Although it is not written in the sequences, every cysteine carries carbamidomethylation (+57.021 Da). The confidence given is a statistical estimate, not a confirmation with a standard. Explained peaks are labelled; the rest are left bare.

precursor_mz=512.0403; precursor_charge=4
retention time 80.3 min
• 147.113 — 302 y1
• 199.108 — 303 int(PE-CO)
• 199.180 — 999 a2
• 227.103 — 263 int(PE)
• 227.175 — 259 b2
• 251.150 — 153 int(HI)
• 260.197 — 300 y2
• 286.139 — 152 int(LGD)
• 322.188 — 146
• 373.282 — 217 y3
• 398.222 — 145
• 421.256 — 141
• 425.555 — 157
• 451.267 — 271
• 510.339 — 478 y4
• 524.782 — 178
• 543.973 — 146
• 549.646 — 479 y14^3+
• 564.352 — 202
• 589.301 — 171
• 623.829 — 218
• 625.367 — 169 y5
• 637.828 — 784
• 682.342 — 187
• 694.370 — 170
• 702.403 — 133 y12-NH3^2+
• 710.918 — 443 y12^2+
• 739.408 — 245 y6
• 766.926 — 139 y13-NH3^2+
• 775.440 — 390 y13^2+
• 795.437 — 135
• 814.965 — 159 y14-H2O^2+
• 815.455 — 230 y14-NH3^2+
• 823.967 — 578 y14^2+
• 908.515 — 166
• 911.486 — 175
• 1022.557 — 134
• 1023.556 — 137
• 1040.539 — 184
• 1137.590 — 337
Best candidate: ILGDPEALRDLLNN[Deamidated]HILK - 0.95
Modified residues: deamidation on N14
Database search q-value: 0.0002
Protein match: Transforming growth factor-beta-induced protein ig-h3 (TGFBI, Q15582)
Residues: 296-313
Protein's organism: Homo sapiens
Stretches of unproven order: G3-D4, A7-L12

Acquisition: Sample: Homo sapiens. The sample: material: aortic valve leaflet; extract: 4 M guanidine hydrochloride extract (core matrisome), deglycosylated. The digest was prepared with trypsin. The instrument was Q Exactive HF, and the fragmentation method was HCD.